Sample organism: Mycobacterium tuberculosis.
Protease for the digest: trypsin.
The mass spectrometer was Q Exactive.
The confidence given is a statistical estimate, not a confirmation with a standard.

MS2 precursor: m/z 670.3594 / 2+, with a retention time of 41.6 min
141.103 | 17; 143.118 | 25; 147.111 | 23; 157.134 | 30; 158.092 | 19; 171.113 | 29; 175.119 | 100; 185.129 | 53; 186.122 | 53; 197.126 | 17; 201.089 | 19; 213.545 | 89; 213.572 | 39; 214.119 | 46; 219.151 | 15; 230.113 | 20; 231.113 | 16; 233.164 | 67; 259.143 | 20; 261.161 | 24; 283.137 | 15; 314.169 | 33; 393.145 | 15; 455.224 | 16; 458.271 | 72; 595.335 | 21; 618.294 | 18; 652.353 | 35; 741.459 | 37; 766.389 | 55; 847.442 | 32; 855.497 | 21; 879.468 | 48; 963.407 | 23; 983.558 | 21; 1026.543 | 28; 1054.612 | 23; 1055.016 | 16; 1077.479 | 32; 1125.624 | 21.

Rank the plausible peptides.
* IAEFLNGHPSVR	confident

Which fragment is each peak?
  175.12 y1
  458.27 y4
  595.34 y5
  652.35 y6
  766.39 y7
  879.47 y8
  1026.54 y9
  185.13 b2
  314.17 b3
  158.09 y1-NH3
  157.13 a2

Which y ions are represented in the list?
y1, y4, y5, y6, y7, y8 and y9.